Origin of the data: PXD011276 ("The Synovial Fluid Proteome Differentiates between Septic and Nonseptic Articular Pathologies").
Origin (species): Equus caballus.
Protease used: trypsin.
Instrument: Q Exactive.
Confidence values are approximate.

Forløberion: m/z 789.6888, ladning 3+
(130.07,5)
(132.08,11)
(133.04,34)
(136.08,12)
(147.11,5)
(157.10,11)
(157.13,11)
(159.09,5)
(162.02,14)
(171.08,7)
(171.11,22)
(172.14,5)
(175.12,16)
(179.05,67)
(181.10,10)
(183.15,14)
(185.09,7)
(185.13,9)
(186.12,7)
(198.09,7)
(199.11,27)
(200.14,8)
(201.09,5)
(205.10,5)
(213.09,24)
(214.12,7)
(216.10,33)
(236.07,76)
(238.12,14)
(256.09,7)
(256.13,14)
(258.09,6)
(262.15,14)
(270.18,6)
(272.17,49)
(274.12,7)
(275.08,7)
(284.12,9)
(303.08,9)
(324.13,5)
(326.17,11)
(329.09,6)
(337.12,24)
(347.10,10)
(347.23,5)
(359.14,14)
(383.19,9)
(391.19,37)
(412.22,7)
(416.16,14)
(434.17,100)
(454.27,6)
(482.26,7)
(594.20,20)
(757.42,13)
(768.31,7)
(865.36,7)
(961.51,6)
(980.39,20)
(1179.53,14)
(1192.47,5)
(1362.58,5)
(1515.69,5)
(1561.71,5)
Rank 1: KAPDAGGC[Carbamidomethyl]VHADPDLGVLC[Carbamidomethyl]PTGC[Carbamidomethyl] - strong, 90%
Monoisotopic mass: 2366.0453 Da
Precursor error: -0.3 ppm
Matched intensity: 48%
Backbone bonds with an ion: 9 of 22
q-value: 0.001
Organism: Equus caballus
Order not fixed by the main ion series: K1-A2, P3-D4, A5-D12, P13-G16, V17-L18
Assignments:
179.05 y1
236.07 y2
337.12 y3
434.17 y4
594.20 y5
200.14 b2
412.22 b4
1179.53 b12
1561.71 b16
416.16 y4-H2O
172.14 a2
238.12 internal-PTG-H2O
256.13 internal-PTG
270.18 internal-LGV
275.08 internal-GGC[Carbamidomethyl]
284.12 internal-APD
324.13 internal-HAD
326.17 internal-PDL
359.14 internal-C[Carbamidomethyl]PT
383.19 internal-PDLG
482.26 internal-PDLGV
133.04 imm. C(cam)